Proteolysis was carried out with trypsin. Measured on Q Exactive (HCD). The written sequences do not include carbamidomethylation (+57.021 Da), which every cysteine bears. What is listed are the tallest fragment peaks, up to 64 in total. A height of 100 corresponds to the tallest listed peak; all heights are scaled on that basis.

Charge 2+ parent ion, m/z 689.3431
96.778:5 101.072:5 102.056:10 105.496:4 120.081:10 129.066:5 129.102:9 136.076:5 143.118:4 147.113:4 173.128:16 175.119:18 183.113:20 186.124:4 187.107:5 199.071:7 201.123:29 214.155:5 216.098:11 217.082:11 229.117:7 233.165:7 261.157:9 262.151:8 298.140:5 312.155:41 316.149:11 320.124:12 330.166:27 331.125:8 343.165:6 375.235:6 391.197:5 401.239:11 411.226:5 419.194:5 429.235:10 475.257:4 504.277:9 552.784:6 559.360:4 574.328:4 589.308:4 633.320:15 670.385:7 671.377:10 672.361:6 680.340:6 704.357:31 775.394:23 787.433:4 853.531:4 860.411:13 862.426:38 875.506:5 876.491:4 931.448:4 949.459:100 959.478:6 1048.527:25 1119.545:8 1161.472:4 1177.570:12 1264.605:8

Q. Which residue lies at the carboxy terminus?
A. Residue: arginine (R).

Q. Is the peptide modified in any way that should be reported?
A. No, none to report.

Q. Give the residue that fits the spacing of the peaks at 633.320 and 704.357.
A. Taking the difference yields 71.037, in agreement with alanine (A), residue mass 71.037.

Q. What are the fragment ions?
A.
102.056: imm(E)
173.128: a2
175.119: y1
183.113: b2-H2O
187.107: VS internal
199.071: SE-H2O internal
201.123: b2
217.082: SE internal
229.117: EV internal
262.151: y2
298.140: SEV-H2O internal
312.155: b3-H2O
316.149: SEV internal
330.166: b3
375.235: y3
401.239: a4
411.226: b4-H2O
429.235: b4
504.277: y4
633.320: y5
680.340: parent-H2O²⁺
704.357: y6
775.394: y7
862.426: y8
931.448: y9-H2O
949.459: y9
1048.527: y10
1177.570: y11
1264.605: y12

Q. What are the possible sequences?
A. LSEVSSAAEELSR (high)

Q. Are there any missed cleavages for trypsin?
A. No missed cleavages.

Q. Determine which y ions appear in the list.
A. y1, y2, y3, y4, y5, y6, y7, y8, y9, y10, y11 and y12.